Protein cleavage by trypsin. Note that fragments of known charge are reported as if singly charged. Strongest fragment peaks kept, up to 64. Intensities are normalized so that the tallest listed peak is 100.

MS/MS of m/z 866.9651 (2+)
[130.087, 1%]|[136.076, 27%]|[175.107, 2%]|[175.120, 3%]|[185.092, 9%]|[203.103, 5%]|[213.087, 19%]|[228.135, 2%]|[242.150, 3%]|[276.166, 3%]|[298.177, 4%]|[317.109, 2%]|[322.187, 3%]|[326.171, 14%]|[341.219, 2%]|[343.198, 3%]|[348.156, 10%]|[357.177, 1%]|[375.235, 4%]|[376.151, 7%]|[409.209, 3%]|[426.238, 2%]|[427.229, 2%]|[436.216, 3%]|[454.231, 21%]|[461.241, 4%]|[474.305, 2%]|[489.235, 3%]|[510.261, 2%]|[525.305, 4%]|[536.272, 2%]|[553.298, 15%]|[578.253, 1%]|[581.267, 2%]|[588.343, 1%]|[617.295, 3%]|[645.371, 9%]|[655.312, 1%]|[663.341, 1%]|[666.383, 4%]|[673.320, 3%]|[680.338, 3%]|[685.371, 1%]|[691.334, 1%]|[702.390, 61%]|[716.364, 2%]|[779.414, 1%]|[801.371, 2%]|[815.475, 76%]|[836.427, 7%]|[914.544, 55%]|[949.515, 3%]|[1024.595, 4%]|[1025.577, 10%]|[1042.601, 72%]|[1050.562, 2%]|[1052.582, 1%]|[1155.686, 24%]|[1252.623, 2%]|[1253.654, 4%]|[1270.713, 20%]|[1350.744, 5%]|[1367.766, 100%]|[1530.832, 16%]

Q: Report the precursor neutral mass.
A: A neutral mass of 1731.916 Da follows from (m/z − 1.00728) × 2.

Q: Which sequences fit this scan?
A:
  TTYPDIQVIGGNVVTR | 0.99

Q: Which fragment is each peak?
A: y1 +R (175.12), y2 +T (276.17), y3 +V (375.24), y4 +V (474.31), y5 +N (588.34), y6 +G (645.37), y7 +G (702.39), y8 +I (815.48), y9 +V (914.54), y10 +Q (1042.60), y11 +I (1155.69), y12 +D (1270.71), y13 +P (1367.77), y14 +Y (1530.83), b2 +TT (203.10), b5 +YPD (578.25), b6 +I (691.33), y7-NH3 (685.37), y10-H2O (1024.60), y10-NH3 (1025.58), y13-NH3 (1350.74), b2-H2O (185.09), b3-H2O (348.16), b6-H2O (673.32), b7-H2O (801.37), a2 (175.11), internal PD (213.09), internal QV (228.14), internal IQ (242.15), internal PDI (326.17), internal IQV (341.22), internal DIQ (357.18), internal YPD (376.15), internal PDIQ (454.23), internal YPDI (489.24), internal PDIQV (553.30), internal PDIQVI (666.38), imm Y (136.08)

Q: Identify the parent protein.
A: Inosine-5'-monophosphate dehydrogenase (LOC113508532, A0A7E5X472, Trichoplusia ni), residues 286 to 301.

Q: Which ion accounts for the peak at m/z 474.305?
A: Ion y4 is the peak at m/z 474.305: the last 4 residues (VVTR), charge 1+.

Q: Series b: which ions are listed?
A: b2, b5 and b6.

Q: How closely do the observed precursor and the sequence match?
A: Error in ppm: +0.1 (calculated m/z 866.9651).